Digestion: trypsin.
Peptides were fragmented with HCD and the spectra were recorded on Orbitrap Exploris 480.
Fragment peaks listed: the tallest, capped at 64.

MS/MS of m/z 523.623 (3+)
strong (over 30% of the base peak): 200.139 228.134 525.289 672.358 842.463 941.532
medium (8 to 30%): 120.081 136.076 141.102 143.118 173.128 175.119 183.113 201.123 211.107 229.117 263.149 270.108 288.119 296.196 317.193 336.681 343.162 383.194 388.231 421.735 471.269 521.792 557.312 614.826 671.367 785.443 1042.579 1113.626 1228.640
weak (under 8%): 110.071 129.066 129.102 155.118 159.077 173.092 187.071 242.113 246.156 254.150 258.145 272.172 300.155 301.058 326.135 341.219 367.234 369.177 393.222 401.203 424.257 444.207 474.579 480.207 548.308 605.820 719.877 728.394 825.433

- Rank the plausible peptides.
  INLDATVGLFHAAAR
Conf.: firm, 99%

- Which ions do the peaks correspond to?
  y1 175.119 | y2 246.156 | y3 317.193 | y4 388.231 | y5 525.289 | y5++ 263.149 | y6 672.358 | y6++ 336.681 | y7 785.443 | y7++ 393.222 | y8 842.463 | y8++ 421.735 | y9 941.532 | y9++ 471.269 | y10 1042.579 | y10++ 521.792 | y11 1113.626 | y11++ 557.312 | y12 1228.640 | y12++ 614.826 | y13++ 671.367 | y14++ 728.394 | b2 228.134 | b3 341.219 | y8-NH3 825.433 | y11-H2O++ 548.308 | y12-H2O++ 605.820 | y14-NH3++ 719.877 | b2-NH3 211.107 | a2 200.139 | internal DA-CO 159.077 | internal AT 173.092 | internal TV-CO 173.128 | internal TV-H2O 183.113 | internal DA 187.071 | internal TV 201.123 | internal LD 229.117 | internal TVG 258.145 | internal DAT-H2O 270.108 | internal DAT 288.119 | internal LDA 300.155 | internal NLD 343.162 | internal LDAT 401.203 | immonium H 110.071 | immonium F 120.081

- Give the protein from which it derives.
  NAD-dependent epimerase/dehydratase (Pden_5023, A1BC39), residues 92 to 106.

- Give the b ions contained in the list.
  b2 and b3.

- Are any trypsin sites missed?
  It has none.

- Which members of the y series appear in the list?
  y1, y2, y3, y4, y5, y6, y7, y8, y9, y10, y11, y12, y13 and y14.